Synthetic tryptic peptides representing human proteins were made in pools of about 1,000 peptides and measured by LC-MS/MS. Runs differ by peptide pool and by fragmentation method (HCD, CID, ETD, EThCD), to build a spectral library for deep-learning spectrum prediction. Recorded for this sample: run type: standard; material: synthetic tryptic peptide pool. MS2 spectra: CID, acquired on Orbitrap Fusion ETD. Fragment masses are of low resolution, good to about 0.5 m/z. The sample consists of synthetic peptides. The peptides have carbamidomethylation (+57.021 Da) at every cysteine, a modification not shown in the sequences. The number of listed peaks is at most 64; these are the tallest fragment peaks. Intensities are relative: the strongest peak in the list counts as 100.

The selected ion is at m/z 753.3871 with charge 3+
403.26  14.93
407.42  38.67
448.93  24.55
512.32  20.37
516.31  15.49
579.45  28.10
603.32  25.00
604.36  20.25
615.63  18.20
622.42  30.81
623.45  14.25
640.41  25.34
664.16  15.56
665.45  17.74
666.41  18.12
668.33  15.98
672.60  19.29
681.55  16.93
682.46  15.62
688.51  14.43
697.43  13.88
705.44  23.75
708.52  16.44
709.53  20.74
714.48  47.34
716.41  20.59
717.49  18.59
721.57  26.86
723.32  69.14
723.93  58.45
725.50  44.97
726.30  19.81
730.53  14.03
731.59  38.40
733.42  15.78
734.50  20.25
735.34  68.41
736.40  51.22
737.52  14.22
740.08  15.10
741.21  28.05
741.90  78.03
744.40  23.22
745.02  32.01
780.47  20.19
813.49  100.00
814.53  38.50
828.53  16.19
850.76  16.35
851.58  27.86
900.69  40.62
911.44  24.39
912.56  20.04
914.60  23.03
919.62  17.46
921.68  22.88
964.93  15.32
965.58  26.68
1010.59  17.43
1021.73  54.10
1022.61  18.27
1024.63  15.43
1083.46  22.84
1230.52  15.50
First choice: LDSHTLIMGDFNTPLSILDR
Conf.: almost certain
PTMs: none; Formula: C99H160N26O32S; Theoretical neutral mass: 2257.1413 Da; Bond coverage: 10 of 19; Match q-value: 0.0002; Residues the ladder does not order: L1-I7, G9-D10, L18-R20
Fragment assignments: 403.26 = y3; 407.42 = y7++; 516.31 = y4; 603.32 = y5; 615.63 = b11++; 714.48 = b13-H2O++; 716.41 = y6; 723.32 = b13++; 740.08 = y13++; 780.47 = b7; 813.49 = y7; 814.53 = y7 isotope; 828.53 = b15++; 911.44 = b8; 914.60 = y8; 919.62 = b17-H2O++; 1010.59 = y9-H2O; 1083.46 = b10; 1230.52 = b11